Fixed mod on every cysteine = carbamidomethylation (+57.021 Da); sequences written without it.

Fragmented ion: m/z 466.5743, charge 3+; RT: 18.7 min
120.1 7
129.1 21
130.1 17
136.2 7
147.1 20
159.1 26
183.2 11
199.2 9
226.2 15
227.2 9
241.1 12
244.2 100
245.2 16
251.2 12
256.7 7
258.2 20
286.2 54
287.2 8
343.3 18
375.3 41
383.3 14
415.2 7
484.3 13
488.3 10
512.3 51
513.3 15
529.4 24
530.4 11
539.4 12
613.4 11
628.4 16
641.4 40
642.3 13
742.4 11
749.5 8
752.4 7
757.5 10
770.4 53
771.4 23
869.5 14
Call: REPEEEVWVPK 0.99
Chemical formula: C63H96N16O20
Error: +1.7 ppm
Intensity explained: 74%
Cleavages seen: 9 of 10
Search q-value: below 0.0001
Protein match: Small ribosomal subunit protein uS5 (Nmar_0399, A9A596)
Species: Nitrosopumilus maritimus
Observed mass: 1396.701 Da
Peak identities: 129.1 a1 or y1-H2O, 147.1 y1, 159.1 W immonium, 226.2 y2-H2O, 244.2 y2, 256.7 b4^2+, 258.2 a2, 286.2 b2, 343.3 y3, 383.3 b3, 484.3 a4, 512.3 b4, 513.3 b4 M+1, 529.4 y4, 530.4 y4 M+1, 628.4 y5, 641.4 b5, 642.3 b5 M+1, 752.4 b6-H2O, 757.5 y6, 770.4 b6, 771.4 b6 M+1, 869.5 b7

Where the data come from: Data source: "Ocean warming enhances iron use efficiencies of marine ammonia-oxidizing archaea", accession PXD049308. The sample was sourced from Nitrosopumilus maritimus SCM1. Sample conditions: strain: SCM1; material: whole cells; medium: trace metal clean medium with 1 mM ammonia. Proteolysis: trypsin. Acquired on Orbitrap Fusion. Fragment tolerance: 0.5 m/z.